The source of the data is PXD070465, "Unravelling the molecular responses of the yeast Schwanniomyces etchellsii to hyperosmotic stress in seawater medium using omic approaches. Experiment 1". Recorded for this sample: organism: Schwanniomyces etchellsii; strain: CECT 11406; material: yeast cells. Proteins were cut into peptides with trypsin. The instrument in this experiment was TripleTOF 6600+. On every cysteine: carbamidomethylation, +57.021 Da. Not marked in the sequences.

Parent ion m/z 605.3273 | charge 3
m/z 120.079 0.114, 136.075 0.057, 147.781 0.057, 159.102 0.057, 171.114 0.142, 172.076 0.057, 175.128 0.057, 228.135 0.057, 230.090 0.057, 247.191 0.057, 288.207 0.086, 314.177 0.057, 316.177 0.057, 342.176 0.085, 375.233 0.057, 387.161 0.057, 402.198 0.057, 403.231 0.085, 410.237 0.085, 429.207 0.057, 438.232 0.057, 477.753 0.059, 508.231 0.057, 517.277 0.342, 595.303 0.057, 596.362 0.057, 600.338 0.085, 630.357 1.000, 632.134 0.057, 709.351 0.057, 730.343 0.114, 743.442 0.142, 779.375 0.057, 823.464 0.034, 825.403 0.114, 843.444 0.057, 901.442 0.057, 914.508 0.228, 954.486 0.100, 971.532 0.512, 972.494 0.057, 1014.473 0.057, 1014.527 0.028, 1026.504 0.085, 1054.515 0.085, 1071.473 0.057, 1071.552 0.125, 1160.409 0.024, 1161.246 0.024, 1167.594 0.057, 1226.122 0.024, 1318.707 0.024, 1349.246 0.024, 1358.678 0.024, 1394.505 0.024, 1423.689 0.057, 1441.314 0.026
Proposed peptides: {"VALETESIGGNILNDLR": "99%"}
Modified residues: none; Molecular formula: C77H132N22O28; Calculated monoisotopic mass: 1812.9581 Da; Intensity explained: 56%; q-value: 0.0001; Measured neutral mass: 1812.960 Da; Order not shown by the fragments: V1-A2, L3-I8, G10-N11, L16-R17
Peak labels: 630.357 y5, 971.532 y9, 517.277 y4, 914.508 y8, 171.114 b2, 743.442 y6, 1071.552 b11, 288.207 y2, 342.176 internal IGGN, 403.231 y3, 1054.515 b11-NH3, 477.753 y9-NH3²⁺, 228.135 internal NI, 843.444 b8, 1167.594 b12-NH3